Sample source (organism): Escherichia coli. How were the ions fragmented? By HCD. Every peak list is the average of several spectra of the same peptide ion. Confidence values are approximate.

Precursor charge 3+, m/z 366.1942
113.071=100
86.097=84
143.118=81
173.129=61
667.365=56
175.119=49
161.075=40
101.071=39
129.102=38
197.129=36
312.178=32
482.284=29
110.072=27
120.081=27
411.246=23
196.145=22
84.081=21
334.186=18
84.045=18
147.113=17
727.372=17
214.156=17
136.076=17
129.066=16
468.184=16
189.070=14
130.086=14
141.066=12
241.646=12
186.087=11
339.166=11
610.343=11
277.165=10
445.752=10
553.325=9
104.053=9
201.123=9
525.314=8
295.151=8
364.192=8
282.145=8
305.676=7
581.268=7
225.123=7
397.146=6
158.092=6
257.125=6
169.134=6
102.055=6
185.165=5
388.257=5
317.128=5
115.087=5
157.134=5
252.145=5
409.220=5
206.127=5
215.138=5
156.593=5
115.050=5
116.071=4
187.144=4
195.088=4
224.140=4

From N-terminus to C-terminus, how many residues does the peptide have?
11 residues long.

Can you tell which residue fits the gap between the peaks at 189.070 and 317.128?
Gap: 128.058 | Match: glutamine (Q) | Residue mass: 128.059

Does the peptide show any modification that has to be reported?
No.

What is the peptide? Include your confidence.
GMQIGGAAVHR
Match confidence: near certain
Other possibilities: -

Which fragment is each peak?
175.119 [y1], 312.178 [y2], 156.593 [y2++], 411.246 [y3], 206.127 [y3++], 482.284 [y4], 241.646 [y4++], 553.325 [y5], 277.165 [y5++], 610.343 [y6], 305.676 [y6++], 667.365 [y7], 334.186 [y7++], 189.070 [b2], 317.128 [b3], 158.092 [y1-NH3], 295.151 [y2-NH3], 161.075 [a2], 186.087 [int. GGA], 257.125 [int. GGAA], 84.045 [Imm-Q-NH3], 86.097 [Imm-L/I], 101.071 [Imm-Q], 104.053 [Imm-M], 110.072 [Imm-H]

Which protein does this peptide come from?
UDP-N-acetylenolpyruvoylglucosamine reductase (murB, P08373), residues 276 to 286.

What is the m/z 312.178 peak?
The peak at m/z 312.178 is the ion y2, which here means the last 2 residues (HR), charge 1+.

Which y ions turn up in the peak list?
y1, y2, y3, y4, y5, y6 and y7.